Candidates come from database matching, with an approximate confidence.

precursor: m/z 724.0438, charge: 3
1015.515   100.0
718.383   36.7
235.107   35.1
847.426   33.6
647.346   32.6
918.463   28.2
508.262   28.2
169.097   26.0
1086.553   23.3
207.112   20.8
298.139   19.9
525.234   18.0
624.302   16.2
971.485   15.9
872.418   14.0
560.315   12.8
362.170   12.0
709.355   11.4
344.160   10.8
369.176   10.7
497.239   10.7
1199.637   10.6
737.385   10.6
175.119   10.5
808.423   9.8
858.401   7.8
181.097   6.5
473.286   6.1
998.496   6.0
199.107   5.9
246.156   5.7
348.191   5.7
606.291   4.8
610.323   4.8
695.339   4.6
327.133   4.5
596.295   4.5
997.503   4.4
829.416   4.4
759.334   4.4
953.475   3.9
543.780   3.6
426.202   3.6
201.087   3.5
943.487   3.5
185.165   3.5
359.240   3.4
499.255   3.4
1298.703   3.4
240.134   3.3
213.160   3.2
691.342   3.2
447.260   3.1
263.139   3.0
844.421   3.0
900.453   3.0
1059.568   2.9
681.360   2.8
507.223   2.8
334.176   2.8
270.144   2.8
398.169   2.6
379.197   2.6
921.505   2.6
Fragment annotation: 175.12 y1 +R; 246.16 y2 +A; 359.24 y3 +L; 473.29 y4 +N; 560.32 y5 +S; 647.35 y6 +S; 718.38 y7 +A; 847.43 y8 +E; 918.46 y9 +A; 1015.52 y10 +P; 508.26 y10++; 1086.55 y11 +A; 543.78 y11++; 1199.64 y12 +I; 1298.70 y13 +V; 235.11 b2 +YA; 348.19 b3 +L; 709.36 b6 +PTY; 872.42 b7 +Y; 971.49 b8 +V; 829.42 y8-H2O; 900.45 y9-H2O; 997.50 y10-H2O; 998.50 y10-NH3; 499.26 y10-H2O++; 691.34 b6-H2O; 953.48 b8-H2O; 207.11 a2; 681.36 a6; 844.42 a7; 943.49 a8; 169.10 int(AP); 181.10 int(PT-H2O); 185.17 int(VI-CO); 199.11 int(PT); 201.09 int(AE); 213.16 int(VI); 240.13 int(APA); 263.14 int(YV); 298.14 int(PAE); 327.13 int(YY); 344.16 int(PTY-H2O); 362.17 int(PTY); 369.18 int(APAE); 426.20 int(YYV); 447.26 int(YVIA); 525.23 int(PTYY); 624.30 int(PTYYV); 737.39 int(PTYYVI)
Possible identities: {"YALPTYYVIAPAEASSNLAR": "near certain, 99%"}
Mods: none
Calculated mass: 2169.1106 Da
Precursor mass error: -0.5 ppm
Cleavages seen: 16 of 19
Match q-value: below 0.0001
Source protein: Glutamyl-tRNA(Gln) amidotransferase subunit A (gatA, Q5LP80)
Location: 309-328
Species: Ruegeria pomeroyi
Neutral mass: 2169.110 Da
Order not fixed by the main ion series: Y1-A2, P4-Y6

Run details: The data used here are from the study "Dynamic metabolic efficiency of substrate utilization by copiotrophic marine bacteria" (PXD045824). Species listed for the study: Alteromonas macleodii and Ruegeria pomeroyi DSS-3. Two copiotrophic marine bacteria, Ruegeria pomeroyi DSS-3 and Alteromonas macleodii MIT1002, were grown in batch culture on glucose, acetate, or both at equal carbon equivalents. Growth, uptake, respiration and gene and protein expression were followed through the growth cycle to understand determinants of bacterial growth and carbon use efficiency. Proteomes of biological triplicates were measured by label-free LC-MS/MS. The sample: strain: DSS-3; material: cells; medium: glucose + acetate. Protein cleavage by trypsin. The mass spectrometer used for acquisition was Orbitrap Fusion.